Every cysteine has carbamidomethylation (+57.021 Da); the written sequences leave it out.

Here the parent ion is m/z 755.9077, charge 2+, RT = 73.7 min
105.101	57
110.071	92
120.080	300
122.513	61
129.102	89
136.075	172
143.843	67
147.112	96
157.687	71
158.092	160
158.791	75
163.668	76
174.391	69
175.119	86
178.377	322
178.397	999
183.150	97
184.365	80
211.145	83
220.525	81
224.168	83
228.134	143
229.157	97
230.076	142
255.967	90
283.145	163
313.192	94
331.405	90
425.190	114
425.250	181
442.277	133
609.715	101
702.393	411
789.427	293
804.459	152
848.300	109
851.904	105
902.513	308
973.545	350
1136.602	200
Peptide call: IGGFYALSPYPGLR [secure]
Bonds covered: 8 of 13; Organism: Homo sapiens
Matched peaks:
105.101	57 "?"
110.071	92 "?"
120.080	300 "immonium F"
122.513	61 "?"
129.102	89 "?"
136.075	172 "immonium Y"
143.843	67 "?"
147.112	96 "?"
157.687	71 "?"
158.092	160 "y1-17"
158.791	75 "?"
163.668	76 "?"
174.391	69 "?"
175.119	86 "y1"
178.377	322 "?"
178.397	999 "?"
183.150	97 "?"
184.365	80 "?"
211.145	83 "?"
220.525	81 "?"
224.168	83 "?"
228.134	143 "b3"
229.157	97 "?"
230.076	142 "?"
255.967	90 "?"
283.145	163 "?"
313.192	94 "?"
331.405	90 "?"
425.190	114 "?"
425.250	181 "y4-17"
442.277	133 "y4"
609.715	101 "?"
702.393	411 "y6"
789.427	293 "y7"
804.459	152 "?"
848.300	109 "?"
851.904	105 "?"
902.513	308 "y8"
973.545	350 "y9"
1136.602	200 "y10"

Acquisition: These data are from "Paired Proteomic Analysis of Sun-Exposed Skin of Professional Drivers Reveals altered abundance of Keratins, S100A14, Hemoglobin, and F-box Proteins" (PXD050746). This sample is of Homo sapiens origin. Recorded for this sample: material: facial skin (microdermabrasion sample). Digestion: trypsin. Spectra were acquired by HCD fragmentation; the instrument was Orbitrap Fusion Lumos.